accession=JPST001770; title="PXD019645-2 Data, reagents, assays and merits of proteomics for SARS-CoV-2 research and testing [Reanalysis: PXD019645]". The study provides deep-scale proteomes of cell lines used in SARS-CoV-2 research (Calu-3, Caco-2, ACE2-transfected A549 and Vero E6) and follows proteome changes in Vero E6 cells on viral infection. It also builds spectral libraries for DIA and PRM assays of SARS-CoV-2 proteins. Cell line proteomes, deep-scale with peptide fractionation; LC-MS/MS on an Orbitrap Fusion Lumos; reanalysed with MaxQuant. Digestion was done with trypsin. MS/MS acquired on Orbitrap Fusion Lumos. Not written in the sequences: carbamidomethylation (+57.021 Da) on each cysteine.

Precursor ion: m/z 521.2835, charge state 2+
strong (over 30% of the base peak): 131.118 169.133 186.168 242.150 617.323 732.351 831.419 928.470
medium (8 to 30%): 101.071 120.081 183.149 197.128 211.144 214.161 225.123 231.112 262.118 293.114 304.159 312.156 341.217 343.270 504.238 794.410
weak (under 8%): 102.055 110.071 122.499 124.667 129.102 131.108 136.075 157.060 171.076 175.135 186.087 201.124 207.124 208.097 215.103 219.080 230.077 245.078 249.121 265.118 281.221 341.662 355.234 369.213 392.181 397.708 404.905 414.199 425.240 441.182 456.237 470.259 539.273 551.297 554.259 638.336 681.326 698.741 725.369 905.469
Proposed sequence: LPVDLAEER - 99%
Elemental formula: C45H76N12O16 | Intensity explained: 41% | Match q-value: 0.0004 | Order taken from the database: A6-E7, E8-R9
Labelled peaks: 102.055 E immonium | 183.149 a2 | 211.144 b2 | 304.159 y2 | 312.156 internal PVD | 425.240 b4 | 504.238 y4 | 617.323 y5 | 732.351 y6 | 831.419 y7 | 928.470 y8